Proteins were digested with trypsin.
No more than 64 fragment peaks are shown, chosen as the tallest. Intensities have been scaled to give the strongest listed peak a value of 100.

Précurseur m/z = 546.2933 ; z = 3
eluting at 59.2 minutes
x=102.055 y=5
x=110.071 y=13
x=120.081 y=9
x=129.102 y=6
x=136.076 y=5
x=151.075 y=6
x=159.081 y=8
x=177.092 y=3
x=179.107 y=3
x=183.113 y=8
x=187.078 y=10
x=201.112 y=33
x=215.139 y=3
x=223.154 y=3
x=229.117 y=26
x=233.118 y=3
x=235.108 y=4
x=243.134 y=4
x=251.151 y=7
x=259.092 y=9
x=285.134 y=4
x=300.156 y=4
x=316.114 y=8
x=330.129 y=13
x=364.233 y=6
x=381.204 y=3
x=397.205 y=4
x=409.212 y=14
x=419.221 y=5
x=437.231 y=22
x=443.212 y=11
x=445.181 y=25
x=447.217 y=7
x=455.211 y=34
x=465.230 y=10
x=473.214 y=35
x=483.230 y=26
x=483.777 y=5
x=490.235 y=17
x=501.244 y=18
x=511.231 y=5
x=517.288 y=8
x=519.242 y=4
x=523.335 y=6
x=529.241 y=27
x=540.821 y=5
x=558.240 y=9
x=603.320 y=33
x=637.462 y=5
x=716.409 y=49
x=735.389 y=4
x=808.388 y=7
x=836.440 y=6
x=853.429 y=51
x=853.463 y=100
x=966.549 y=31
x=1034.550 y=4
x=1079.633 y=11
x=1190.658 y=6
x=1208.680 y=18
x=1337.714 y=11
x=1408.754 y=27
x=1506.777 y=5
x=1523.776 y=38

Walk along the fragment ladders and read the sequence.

The precursor appears at m/z 546.2933 with charge 3+; its neutral mass is 1635.858 Da.

y ladder (C-terminus first), start = water + proton (19.018):
y 490.235: +471.217 = a gap that this step does not resolve
y 603.320: +113.085 = L/I
y 716.409: +113.089 = L/I
y 853.463: +137.054 = H
y 966.549: +113.086 = L/I
y 1079.633: +113.084 = L/I
y 1208.680: +129.047 = E
y 1337.714: +129.034 = E
y 1408.754: +71.040 = A
y 1523.776: +115.022 = D
Taking the last y ion from MH+ leaves 113.09 = L/I

b series, N-terminal end first, starting from the mass of a proton (1.007):
b2 229.117: +228.110 = possibly D + L/I, or E + V, or M + P
b3 300.156: +71.039 = A
b5 558.240: +258.084 = possibly E + E
b 1034.550: +476.310 = a gap that this step does not resolve

These singly charged ions give only part of the sequence: LDAEELLHLL[gap 471.217]. Any L could be I.

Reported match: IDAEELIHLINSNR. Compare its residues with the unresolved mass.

Gap 471.217 -> NSNR (471.219)
Its calculated mass is 1635.858 Da, and the precursor gives 1635.858.

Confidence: confident
Peak identities: {"imm. E": 102.055, "imm. H": 110.071, "internal EL-28": 215.139, "internal IH-28": 223.154, "b2": 229.117, "internal EL": 243.134, "internal IH": 251.151, "internal EE": 259.092, "b3": 300.156, "internal DAE": 316.114, "internal AEE": 330.129, "internal LIH": 364.233, "internal AEEL": 443.212, "y4-17": 473.214, "y8^2+": 483.777, "y4": 490.235, "b5": 558.240, "y5": 603.320, "y6": 716.409, "y7-17": 836.440, "y7": 853.463, "y8": 966.549, "b9": 1034.550, "y9": 1079.633, "y10-18": 1190.658, "y10": 1208.680, "y11": 1337.714, "y12": 1408.754, "y13": 1523.776}